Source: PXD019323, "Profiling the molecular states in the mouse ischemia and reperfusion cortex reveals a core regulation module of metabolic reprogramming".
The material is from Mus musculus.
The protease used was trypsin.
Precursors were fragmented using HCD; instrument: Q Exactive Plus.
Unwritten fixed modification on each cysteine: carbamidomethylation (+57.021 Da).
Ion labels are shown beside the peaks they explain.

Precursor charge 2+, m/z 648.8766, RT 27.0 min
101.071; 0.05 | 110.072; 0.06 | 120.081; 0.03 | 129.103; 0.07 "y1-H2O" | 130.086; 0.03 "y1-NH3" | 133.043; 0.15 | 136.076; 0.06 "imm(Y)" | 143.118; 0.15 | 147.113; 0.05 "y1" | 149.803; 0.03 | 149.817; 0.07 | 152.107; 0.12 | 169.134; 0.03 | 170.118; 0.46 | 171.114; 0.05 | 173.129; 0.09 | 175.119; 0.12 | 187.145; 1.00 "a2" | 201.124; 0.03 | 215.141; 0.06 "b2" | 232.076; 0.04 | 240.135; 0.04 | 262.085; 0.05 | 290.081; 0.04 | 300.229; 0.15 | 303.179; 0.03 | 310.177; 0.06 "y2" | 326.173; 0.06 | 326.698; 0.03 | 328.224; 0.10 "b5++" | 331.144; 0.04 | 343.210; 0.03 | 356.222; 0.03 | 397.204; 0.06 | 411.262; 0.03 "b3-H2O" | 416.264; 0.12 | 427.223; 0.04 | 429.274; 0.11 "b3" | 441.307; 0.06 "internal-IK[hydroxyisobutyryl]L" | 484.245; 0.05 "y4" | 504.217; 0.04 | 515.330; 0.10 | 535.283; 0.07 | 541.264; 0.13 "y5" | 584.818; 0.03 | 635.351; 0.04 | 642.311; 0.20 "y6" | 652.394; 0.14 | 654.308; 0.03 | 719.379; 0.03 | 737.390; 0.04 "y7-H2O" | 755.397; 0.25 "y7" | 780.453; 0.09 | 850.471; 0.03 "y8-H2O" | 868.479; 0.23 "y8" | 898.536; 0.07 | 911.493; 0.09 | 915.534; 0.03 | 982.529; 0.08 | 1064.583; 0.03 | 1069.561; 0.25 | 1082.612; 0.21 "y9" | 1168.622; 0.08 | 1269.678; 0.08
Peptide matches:
- TIK[hydroxyisobutyryl]LLTGSSYK (confidence 90%)
Elemental formula: C59H101N13O19; Calculated mass: 1295.7337 Da; Cleavages seen: 8 of 10; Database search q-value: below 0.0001; Organism: Mus musculus